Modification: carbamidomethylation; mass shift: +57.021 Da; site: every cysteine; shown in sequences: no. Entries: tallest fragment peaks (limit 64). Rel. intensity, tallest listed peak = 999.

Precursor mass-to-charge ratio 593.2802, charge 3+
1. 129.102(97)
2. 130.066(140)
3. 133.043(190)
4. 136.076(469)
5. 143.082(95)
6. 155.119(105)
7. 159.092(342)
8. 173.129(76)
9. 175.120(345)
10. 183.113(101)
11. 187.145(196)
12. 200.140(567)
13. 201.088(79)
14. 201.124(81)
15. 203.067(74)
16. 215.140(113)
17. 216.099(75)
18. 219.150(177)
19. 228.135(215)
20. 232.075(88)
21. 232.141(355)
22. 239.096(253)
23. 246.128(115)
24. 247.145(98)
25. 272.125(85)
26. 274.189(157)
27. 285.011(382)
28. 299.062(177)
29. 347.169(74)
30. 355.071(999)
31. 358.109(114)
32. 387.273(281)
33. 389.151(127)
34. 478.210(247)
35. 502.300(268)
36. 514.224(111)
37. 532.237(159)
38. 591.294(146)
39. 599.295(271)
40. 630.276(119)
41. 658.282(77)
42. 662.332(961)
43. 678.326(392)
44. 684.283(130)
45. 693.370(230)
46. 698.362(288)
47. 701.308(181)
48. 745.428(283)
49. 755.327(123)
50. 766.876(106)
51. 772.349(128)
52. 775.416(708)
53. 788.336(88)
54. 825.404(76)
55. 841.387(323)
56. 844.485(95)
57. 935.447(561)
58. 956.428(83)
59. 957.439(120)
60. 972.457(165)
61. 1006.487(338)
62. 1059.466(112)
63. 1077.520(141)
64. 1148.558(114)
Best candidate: NLSDAEAAACLCDLVR (99%)
PTMs: only the fixed ones
Error: +3.0 ppm
Intensity explained: 41%
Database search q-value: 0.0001
Neutral mass: 1776.819 Da
Order not shown by the fragments: N1-L2, S3-E6
Interpreted peaks:
133.043 → immonium C(cam)
175.120 → y(1)
200.140 → a(2)
228.135 → b(2)
272.125 → int. AEA
274.189 → y(2)
387.273 → y(3)
389.151 → int. LCD
502.300 → y(4)
630.276 → b(6)
662.332 → y(5)
684.283 → b(7)-NH3
701.308 → b(7)
755.327 → b(8)-NH3
772.349 → b(8)
775.416 → y(6)
935.447 → y(7)
1006.487 → y(8)
1077.520 → y(9)
1148.558 → y(10)

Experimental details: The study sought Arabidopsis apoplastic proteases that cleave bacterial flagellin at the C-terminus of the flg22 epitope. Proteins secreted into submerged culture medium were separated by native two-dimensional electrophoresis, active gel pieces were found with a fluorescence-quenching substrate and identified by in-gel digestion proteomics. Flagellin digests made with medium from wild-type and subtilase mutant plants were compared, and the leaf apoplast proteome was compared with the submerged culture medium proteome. Sample details: organism: Arabidopsis thaliana; strain: Columbia; material: submerged culture medium; genotype: wild type; medium: B5 liquid medium with 1% sucrose; extract: Lys-C/trypsin digest. The protease used was trypsin. Instrument: Q Exactive, HCD.